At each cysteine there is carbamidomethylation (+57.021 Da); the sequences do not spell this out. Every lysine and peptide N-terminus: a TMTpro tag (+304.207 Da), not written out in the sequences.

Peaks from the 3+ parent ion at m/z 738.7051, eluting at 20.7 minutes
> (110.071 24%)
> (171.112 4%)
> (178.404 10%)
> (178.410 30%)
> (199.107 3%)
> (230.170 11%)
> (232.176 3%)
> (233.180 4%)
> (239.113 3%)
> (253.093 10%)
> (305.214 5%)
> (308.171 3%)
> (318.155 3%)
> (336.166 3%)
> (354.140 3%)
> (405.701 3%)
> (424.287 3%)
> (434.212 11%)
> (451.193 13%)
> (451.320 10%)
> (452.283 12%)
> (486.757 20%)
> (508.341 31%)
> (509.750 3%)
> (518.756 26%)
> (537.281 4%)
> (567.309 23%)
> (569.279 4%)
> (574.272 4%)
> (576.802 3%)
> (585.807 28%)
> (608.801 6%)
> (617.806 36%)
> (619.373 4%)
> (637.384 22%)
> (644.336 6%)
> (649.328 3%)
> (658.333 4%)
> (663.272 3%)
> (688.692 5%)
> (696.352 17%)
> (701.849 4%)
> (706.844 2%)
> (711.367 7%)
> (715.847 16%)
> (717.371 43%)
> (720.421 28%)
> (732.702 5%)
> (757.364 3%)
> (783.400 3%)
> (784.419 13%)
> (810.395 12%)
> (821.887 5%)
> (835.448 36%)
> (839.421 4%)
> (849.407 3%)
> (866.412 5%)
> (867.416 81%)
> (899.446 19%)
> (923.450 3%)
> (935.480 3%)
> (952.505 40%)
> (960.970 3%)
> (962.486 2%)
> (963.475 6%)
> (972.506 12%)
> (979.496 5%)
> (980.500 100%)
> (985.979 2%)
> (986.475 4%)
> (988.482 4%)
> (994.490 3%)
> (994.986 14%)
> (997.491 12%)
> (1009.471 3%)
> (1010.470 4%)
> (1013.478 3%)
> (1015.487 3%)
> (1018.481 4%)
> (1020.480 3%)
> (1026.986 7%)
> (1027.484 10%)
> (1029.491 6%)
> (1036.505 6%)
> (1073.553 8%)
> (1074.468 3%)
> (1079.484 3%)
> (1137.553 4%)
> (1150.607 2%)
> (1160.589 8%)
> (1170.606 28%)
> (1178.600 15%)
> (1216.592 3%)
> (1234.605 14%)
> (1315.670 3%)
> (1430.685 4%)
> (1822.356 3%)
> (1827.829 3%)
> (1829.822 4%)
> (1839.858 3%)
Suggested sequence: FDENGLPTHDM[Oxidation]EGK
Assignment confidence: 99%
Modifications: oxidation on M11
Elemental formula: C83[13C]14H150N20[15N]4O32S
Theoretical neutral mass: 2213.0920 Da
Error: +0.7 ppm
Taxon: Homo sapiens
Measured neutral mass: 2213.093 Da
Order not shown by the fragments: none
Labelled peaks: 110.071 [Imm-H], 171.112 [int(GL)], 199.107 [int(PT)], 239.113 [int(TH)], 253.093 [int(HD)], 305.214 [tag ion], 318.155 [int(PTH-H2O)], 336.166 [int(PTH)], 354.140 [int(THD)], 424.287 [a1], 451.193 [int(PTHD)], 451.320 [y1], 452.283 [b1], 486.757 [y6-CH4SO 2+], 508.341 [y2], 509.750 [y6-H2O 2+], 518.756 [y6 2+], 537.281 [y7-CH4SO 2+], 567.309 [b2], 569.279 [y7 2+], 585.807 [y8-CH4SO 2+], 608.801 [y8-H2O 2+], 617.806 [y8 2+], 619.373 [y3-H2O], 637.384 [y3], 649.328 [b9-H2O 2+], 658.333 [b9 2+], 696.352 [b3], 706.844 [b10-H2O 2+], 715.847 [b10 2+], 717.371 [precursor-CH4SO 3+], 720.421 [y4-CH4SO], 732.702 [precursor-H2O 3+], 784.419 [y4], 810.395 [b4], 835.448 [y5-CH4SO], 839.421 [a5], 849.407 [b5-H2O], 867.416 [b5], 899.446 [y5], 952.505 [a6], 962.486 [b6-H2O], 963.475 [b6-NH3], 972.506 [y6-CH4SO], 980.500 [b6], 1036.505 [y6], 1073.553 [y7-CH4SO], 1137.553 [y7], 1150.607 [a8], 1160.589 [b8-H2O], 1170.606 [y8-CH4SO], 1178.600 [b8], 1216.592 [y8-H2O], 1234.605 [y8], 1315.670 [b9], 1430.685 [b10]

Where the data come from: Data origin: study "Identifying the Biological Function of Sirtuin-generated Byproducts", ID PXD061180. Origin (species): Homo sapiens. Experimental condition: strain: HCT116; material: cell lysate; extract: soluble fraction after 48-58 °C heat gradient; multiplexed treatments: water control, O-acetyl-ADP-ribose, ADP-ribose, nicotinamide, NAD, AMP (1 mM each). Digestion: trypsin. Spectra were recorded on Orbitrap Fusion Lumos using HCD fragmentation.